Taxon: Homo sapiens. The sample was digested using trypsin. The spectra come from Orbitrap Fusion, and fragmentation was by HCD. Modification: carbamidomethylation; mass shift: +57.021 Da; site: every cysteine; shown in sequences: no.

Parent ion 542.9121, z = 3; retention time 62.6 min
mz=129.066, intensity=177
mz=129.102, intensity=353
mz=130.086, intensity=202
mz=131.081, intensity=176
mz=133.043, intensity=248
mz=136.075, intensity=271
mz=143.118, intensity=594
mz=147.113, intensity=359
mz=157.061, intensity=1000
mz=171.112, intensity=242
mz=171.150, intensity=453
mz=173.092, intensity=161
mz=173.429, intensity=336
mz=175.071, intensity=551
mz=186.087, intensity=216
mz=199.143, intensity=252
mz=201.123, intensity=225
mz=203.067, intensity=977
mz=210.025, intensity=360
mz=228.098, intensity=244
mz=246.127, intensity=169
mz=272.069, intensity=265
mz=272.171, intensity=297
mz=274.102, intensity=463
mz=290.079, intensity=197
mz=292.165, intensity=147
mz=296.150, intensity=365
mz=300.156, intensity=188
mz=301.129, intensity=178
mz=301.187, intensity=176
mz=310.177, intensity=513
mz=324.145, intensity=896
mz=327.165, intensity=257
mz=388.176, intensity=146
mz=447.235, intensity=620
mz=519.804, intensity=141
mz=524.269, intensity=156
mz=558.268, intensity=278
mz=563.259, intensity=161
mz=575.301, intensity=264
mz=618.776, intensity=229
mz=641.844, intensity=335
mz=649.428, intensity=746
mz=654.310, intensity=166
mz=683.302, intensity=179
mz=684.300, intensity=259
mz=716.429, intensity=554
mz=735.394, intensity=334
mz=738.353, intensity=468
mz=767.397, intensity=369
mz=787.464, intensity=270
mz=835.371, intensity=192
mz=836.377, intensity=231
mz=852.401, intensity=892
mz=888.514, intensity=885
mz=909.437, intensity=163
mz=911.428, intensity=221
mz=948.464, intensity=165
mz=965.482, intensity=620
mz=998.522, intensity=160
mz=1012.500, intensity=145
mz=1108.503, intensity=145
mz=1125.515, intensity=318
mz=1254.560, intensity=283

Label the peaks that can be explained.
{"147.11": "y1+ +K", "310.18": "y2+ +Y", "447.24": "y3+ +H", "575.30": "y4+ +Q", "738.35": "y5+ +Y", "852.40": "y6+ +N", "965.48": "y7+ +L", "1125.52": "y8+ +C", "563.26": "y8++", "1254.56": "y9+ +E", "203.07": "b2+ +SD", "274.10": "b3+ +A", "129.10": "y1-H2O+", "130.09": "y1-NH3+", "292.17": "y2-H2O+", "558.27": "y4-NH3+", "835.37": "y6-NH3+", "948.46": "y7-NH3+", "1108.50": "y8-NH3+", "618.78": "y9-H2O++", "175.07": "a2+", "300.16": "internal AVE", "133.04": "imm. C(cam)", "136.08": "imm. Y"}

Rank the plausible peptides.
SDAVECLNYQHYK (prob. 0.99)

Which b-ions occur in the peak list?
b2 and b3.

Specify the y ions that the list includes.
y1, y2, y3, y4, y5, y6, y7, y8 and y9.

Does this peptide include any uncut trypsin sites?
Missed sites: 0.